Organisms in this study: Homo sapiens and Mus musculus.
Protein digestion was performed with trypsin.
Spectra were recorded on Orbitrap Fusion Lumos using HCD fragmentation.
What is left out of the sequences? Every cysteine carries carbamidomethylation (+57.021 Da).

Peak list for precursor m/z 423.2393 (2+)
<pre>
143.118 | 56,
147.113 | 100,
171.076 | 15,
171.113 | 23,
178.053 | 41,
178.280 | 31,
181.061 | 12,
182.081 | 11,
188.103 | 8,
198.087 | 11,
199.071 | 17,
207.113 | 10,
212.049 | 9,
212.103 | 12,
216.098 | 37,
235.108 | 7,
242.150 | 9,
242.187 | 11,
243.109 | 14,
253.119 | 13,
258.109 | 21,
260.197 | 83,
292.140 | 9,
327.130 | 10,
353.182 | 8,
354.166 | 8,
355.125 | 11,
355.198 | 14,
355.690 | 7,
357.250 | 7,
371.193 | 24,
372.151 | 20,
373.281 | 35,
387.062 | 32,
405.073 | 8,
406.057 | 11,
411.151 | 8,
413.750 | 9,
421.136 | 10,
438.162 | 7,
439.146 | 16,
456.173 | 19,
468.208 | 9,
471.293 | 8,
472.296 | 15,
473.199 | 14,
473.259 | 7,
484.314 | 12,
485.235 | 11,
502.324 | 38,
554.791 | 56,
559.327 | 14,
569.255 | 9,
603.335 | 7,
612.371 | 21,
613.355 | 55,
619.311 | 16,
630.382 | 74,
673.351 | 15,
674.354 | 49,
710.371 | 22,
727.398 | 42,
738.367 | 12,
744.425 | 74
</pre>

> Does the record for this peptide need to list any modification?
No reportable modification.

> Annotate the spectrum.
y(1) 147.113
y(2) 260.197
y(5) 630.382
y(6) 744.425
y(5)-NH3 613.355
y(6)-NH3 727.398
y(4) 502.324
b(2) 216.098
y(3) 373.281
int QEI 371.193
y(5)-H2O 612.371
int QE 258.109
int NQE 372.151
b(4)-NH3 456.173
b(2)-NH3 199.071
int NQ 243.109
b(4) 473.199
y(4)-H2O 484.314
b(2)-H2O 198.087
y(2)-H2O 242.187
int NQEI 485.235
b(3)-NH3 327.130
b(5)-NH3 569.255
a(2) 188.103
int QEI-H2O 353.182

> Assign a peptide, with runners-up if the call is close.
#1 TNQEILK (confidence 0.98)

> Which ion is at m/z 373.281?
m/z 373.281, ion y(3), the last 3 residues (ILK), charge 1+.

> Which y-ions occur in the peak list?
y1, y2, y3, y4, y5 and y6.

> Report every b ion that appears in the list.
b2 and b4.